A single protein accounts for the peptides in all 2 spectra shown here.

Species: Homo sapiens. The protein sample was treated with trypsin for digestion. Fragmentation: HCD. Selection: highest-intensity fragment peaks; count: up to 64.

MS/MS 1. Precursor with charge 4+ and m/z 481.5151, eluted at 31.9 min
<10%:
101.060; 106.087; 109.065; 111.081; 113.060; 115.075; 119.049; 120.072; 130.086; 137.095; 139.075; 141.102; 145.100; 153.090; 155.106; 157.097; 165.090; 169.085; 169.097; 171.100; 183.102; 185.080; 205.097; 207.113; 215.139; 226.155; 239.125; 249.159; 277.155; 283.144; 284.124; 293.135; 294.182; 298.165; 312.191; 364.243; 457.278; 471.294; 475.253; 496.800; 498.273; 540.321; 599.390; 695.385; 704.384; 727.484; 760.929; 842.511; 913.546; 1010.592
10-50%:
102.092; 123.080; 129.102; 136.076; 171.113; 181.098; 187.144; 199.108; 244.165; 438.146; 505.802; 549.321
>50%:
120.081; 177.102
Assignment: GFPTIYFSPAN(deam)KKLNPK (99%)
What each peak is:
244.165  y2+
471.294  y4+
599.390  y5+
727.484  y6+
364.243  y6++
842.511  y7+
913.546  y8+
457.278  y8++
1010.592  y9+
505.802  y9++
549.321  y10++
704.384  y12++
760.929  y13++
205.097  b2+
129.102  y1-H2O+
130.086  y1-NH3+
226.155  y2-H2O+
540.321  y10-H2O++
695.385  y12-H2O++
498.273  b5-H2O+
177.102  a2+
141.102  int PA-CO
169.097  int PA
171.113  int PT-CO
181.098  int PT-H2O
187.144  int TI-CO
199.108  int PT
215.139  int TI
249.159  int IY-CO
277.155  int IY
284.124  int PAN(deam)
294.182  int PTI-H2O
312.191  int PTI
475.253  int PTIY
120.081  imm. F
136.076  imm. Y

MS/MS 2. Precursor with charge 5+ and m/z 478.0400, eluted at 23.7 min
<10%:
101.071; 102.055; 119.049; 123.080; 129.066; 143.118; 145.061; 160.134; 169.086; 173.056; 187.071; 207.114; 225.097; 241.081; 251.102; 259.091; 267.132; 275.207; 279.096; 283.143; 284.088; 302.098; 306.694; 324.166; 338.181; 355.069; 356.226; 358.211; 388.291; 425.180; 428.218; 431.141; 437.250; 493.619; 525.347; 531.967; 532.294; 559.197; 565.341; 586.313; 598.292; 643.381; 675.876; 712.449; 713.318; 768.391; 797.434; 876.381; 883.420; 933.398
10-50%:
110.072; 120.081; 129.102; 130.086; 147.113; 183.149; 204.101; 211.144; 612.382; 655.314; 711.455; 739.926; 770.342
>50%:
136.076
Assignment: DGEEAGAYDGPRTADGIVSHLKK (99%)
What each peak is:
147.113  y1+
275.207  y2+
388.291  y3+
525.347  y4+
612.382  y5+
306.694  y5++
711.455  y6+
356.226  y6++
739.926  y14++
493.619  y14+++
797.434  y15++
531.967  y15+++
586.313  y16+++
173.056  b2+
302.098  b3+
431.141  b4+
559.197  b6+
129.102  y1-H2O+
130.086  y1-NH3+
284.088  b3-H2O+
145.061  a2+
101.071  int AG-CO
129.066  int AG
187.071  int GE
225.097  int SH
241.081  int EE-H2O
251.102  int YD-CO
259.091  int EE
279.096  int YD
324.166  int VSH
338.181  int SHL
437.250  int IVSH
598.292  int PRTADG
102.055  imm. E
110.072  imm. H
136.076  imm. Y

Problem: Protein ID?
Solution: Protein disulfide-isomerase A3 (PDIA3, P30101).

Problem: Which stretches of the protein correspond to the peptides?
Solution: DGEEAGAYDGPRTADGIVSHLKK (108-130), GFPTIYFSPANKKLNPK (449-465).

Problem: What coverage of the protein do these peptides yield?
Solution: Covered: 40 of 505 residues = 8%.